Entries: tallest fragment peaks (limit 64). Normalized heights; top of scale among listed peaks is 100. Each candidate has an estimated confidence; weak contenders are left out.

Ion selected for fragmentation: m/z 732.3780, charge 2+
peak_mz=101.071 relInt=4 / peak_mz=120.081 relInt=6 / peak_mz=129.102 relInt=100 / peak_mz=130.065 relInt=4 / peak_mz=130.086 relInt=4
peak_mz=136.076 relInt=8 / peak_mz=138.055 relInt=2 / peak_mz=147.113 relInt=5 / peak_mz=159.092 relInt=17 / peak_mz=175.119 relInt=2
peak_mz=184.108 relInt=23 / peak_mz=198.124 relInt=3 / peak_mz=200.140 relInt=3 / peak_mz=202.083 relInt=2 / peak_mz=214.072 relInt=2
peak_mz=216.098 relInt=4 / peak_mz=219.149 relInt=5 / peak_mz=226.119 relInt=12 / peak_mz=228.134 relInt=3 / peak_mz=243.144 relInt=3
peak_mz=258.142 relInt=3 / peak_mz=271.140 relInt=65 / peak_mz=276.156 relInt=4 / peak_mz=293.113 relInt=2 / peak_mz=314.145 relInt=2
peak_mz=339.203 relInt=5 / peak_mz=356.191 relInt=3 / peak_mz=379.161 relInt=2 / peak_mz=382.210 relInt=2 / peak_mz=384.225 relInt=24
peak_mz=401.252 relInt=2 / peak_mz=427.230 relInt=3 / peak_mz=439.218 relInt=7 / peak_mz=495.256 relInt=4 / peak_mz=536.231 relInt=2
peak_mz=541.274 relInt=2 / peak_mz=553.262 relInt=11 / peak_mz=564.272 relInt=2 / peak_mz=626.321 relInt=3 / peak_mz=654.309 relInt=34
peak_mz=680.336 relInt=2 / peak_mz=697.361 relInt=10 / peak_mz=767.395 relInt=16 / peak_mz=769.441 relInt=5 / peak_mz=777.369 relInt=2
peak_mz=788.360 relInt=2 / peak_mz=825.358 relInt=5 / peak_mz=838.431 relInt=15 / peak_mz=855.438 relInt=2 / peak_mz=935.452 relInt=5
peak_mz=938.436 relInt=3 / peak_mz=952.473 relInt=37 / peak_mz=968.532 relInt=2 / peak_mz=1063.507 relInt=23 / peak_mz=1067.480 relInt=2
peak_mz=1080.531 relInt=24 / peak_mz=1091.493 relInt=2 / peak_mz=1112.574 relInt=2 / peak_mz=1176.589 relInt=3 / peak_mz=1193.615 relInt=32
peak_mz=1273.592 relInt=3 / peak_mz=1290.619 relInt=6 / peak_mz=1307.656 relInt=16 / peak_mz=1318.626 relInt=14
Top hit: (cam)-VNLQNAITNYEK (confidence 75%)
Precursor neutral mass: 1462.741 Da
Peak assignments:
147.11 → y1
276.16 → y2
439.22 → y3
553.26 → y4
654.31 → y5
767.40 → y6
838.43 → y7
952.47 → y8
1080.53 → y9
1193.62 → y10
1307.66 → y11
271.14 → b2
384.23 → b3
626.32 → b5
697.36 → b6
130.09 → y1-17
258.14 → y2-18
536.23 → y4-17
935.45 → y8-17
1063.51 → y9-17
1176.59 → y10-17
495.26 → b4-17
680.34 → b6-17
129.10 → a1
243.14 → a2
200.14 → int NL-28
216.10 → int TN
228.13 → int NL
293.11 → int YE
314.15 → int QNA
356.19 → int NLQ
379.16 → int TNY
427.23 → int LQNA
101.07 → imm(Q)
136.08 → imm(Y)

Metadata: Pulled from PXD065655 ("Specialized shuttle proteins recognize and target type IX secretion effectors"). Sample origin: Flavobacterium johnsoniae. The protein sample was treated with trypsin for digestion. The peptides were measured on Q Exactive Plus. Fragment peaks have been charge-reduced to 1+ wherever their charge could be determined.